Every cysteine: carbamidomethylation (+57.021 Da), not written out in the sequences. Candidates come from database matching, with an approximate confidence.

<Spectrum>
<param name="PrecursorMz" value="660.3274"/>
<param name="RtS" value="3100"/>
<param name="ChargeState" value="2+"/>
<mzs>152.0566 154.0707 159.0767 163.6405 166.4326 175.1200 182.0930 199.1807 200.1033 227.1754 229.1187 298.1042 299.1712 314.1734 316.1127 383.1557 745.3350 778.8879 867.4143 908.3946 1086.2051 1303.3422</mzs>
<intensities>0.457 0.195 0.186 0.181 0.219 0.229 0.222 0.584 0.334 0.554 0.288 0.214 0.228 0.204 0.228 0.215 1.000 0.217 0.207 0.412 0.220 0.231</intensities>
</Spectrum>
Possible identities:
* QAVLYPEENEK [strong, 90%]
Molecular formula: C58H90N14O21
Calculated monoisotopic mass: 1318.6405 Da
Precursor mass error: -0.2 ppm
Intensity explained: 32%
Cleavages seen: 4 of 10
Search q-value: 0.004
Protein match: Haem-binding uptake Tiki superfamily ChaN domain-containing protein (aq_1477, O67454)
Taxon: Aquifex aeolicus
Measured neutral mass: 1318.640 Da
Order taken from the database: Q1-A2, P6-K11
Peak identities:
m/z 745.3350: y6
m/z 908.3946: y7
m/z 200.1033: b2
m/z 299.1712: b3
m/z 182.0930: b2-H2O

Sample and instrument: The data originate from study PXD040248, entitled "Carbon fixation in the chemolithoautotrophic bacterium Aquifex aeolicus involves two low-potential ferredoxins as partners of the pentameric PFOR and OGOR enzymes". The origin of the sample is Aquifex aeolicus. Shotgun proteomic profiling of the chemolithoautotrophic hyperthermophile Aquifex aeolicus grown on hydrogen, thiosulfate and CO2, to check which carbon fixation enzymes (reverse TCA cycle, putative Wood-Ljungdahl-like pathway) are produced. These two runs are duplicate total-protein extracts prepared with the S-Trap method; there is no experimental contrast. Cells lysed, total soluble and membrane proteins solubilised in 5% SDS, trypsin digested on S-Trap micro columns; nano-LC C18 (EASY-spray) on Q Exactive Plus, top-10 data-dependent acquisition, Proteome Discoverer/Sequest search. The sample: strain: VF5; material: cells; medium: SME mineral medium with thiosulfate under H2/CO2; time: late exponential phase; extract: total protein extract (5% SDS), S-Trap digestion. Digestion enzyme: trypsin. Frag. method: HCD.